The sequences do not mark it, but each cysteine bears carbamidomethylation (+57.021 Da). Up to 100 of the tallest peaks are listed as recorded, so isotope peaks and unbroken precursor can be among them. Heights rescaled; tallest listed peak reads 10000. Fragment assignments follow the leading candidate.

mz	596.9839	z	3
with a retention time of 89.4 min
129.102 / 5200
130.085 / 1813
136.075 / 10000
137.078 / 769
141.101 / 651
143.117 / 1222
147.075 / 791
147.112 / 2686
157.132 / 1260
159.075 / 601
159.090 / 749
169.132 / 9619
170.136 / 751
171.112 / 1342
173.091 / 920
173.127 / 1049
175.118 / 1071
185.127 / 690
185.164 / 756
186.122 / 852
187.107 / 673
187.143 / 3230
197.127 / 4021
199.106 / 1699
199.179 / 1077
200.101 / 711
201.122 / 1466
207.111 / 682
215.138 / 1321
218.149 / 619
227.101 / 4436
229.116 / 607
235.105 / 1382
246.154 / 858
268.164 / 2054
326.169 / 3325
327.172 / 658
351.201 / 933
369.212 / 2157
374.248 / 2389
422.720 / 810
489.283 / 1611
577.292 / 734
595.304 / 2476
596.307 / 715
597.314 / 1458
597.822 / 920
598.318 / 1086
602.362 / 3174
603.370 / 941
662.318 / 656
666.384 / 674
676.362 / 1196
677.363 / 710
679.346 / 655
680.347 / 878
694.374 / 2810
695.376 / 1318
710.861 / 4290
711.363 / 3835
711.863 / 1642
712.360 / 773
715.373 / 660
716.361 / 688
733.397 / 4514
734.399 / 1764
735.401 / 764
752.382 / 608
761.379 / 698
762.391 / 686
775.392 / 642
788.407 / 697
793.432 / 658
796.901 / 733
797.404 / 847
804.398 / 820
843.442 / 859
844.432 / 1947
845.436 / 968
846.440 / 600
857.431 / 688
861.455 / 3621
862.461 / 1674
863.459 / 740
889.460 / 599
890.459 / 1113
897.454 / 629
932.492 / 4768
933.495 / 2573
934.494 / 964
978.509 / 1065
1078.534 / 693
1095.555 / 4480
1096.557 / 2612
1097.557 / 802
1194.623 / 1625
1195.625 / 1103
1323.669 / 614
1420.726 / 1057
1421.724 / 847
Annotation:
147.112: y1
218.149: y2
374.248: y3
602.362: y5
733.397: y6
861.455: y7
932.492: y8
1095.555: y9
1194.623: y10
1323.669: y11
1420.726: y12
710.861: y12++
761.379: y13++
796.901: y14++
197.127: b2
268.164: b3
369.212: b4
595.304: b6
694.374: b7
857.431: b8
129.102: y1-H2O
130.085: y1-NH3
201.122: y2-NH3
843.442: y7-H2O
844.432: y7-NH3
422.720: y7-NH3++
1078.534: y9-NH3
752.382: y13-H2O++
351.201: b4-H2O
577.292: b6-H2O
676.362: b7-H2O
169.132: a2
143.117: internal-VA-CO
171.112: internal-VA
173.091: internal-AT
199.106: internal-TP
200.101: internal-AQ
207.111: internal-YA-CO
227.101: internal-PE
229.116: internal-EV
235.105: internal-YA
326.169: internal-PEV
136.075: immonium Y
137.078: immonium Y isotope
170.136: a2 isotope
327.172: internal-PEV isotope
596.307: b6 isotope
603.370: y5 isotope
677.363: b7-H2O isotope
695.376: b7 isotope
711.363: y12++ isotope
711.863: y12++ 2nd isotope
712.360: y12++ 3rd isotope
734.399: y6 isotope
735.401: y6 2nd isotope
797.404: y14++ isotope
845.436: y7-NH3 isotope
846.440: y7-NH3 2nd isotope
862.461: y7 isotope
863.459: y7 2nd isotope
933.495: y8 isotope
934.494: y8 2nd isotope
1096.557: y9 isotope
1097.557: y9 2nd isotope
1195.625: y10 isotope
1421.724: y12 isotope
Best hit: PVATPEVYAQMIDRAK, leaning or PVATPEVYAQMLDRAK, doubtful

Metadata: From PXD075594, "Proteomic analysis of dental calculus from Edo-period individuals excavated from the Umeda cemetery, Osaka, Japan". Sample conditions: organism: Homo sapiens; material: dental calculus (archaeological). Digestion was done with trypsin. Instrument = Q Exactive Plus; fragmentation = HCD.